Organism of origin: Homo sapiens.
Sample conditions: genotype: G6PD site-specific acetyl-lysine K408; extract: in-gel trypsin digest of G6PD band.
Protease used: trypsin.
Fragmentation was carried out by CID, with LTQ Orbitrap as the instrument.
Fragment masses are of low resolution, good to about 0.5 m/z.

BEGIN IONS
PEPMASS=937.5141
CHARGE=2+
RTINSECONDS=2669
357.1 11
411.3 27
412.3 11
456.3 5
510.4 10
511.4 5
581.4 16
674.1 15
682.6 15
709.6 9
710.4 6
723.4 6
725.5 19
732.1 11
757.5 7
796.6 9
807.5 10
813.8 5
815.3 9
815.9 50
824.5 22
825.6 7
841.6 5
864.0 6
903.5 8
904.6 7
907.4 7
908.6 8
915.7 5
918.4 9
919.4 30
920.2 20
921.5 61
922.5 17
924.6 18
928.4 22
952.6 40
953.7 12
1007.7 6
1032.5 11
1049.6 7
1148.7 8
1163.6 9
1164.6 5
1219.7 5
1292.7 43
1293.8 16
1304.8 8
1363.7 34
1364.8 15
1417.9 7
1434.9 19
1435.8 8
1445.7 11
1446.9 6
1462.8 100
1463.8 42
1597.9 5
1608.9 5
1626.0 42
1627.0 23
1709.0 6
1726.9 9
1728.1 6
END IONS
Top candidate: NELVIRVQPNEAVYTK selected as M+1, probability 99%
Formula: C83H137N23O26 | Share of listed intensity explained: 80% | Bonds covered: 12 of 15 | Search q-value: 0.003 | Source protein: Glucose-6-phosphate 1-dehydrogenase (G6PD, P11413) | Location: 388-403 | Organism: Homo sapiens | Neutral mass: 1873.014 Da (M+1 peak) | Residues whose order the peaks leave open: N1-E2, V7-Q8, P9-N10
Peak labels: 357.1: b3, 411.3: y3, 456.3: b4, 510.4: y4, 581.4: y5, 682.6: b12^2, 709.6: y12^2, 710.4: y6, 725.5: b6, 732.1: b13^2, 796.6: a7, 807.5: b7-NH3 or y7-NH3, 815.9: y14^2, 824.5: b7 or y7, 864.0: b15^2, 903.5: y8-H2O, 921.5: y8, 922.5: y8+i, 924.6: a8, 952.6: b8, 953.7: b8+i, 1032.5: y9-NH3, 1148.7: y10, 1163.6: b10, 1164.6: b10+i, 1292.7: b11, 1293.8: b11+i, 1304.8: y11, 1363.7: b12, 1364.8: b12+i, 1417.9: y12, 1434.9: a13, 1445.7: b13-NH3, 1446.9: b13-NH3+i, 1462.8: b13, 1463.8: b13+i, 1597.9: a14, 1608.9: b14-NH3, 1626.0: b14, 1627.0: b14+i, 1709.0: b15-H2O, 1726.9: b15, 1728.1: b15+i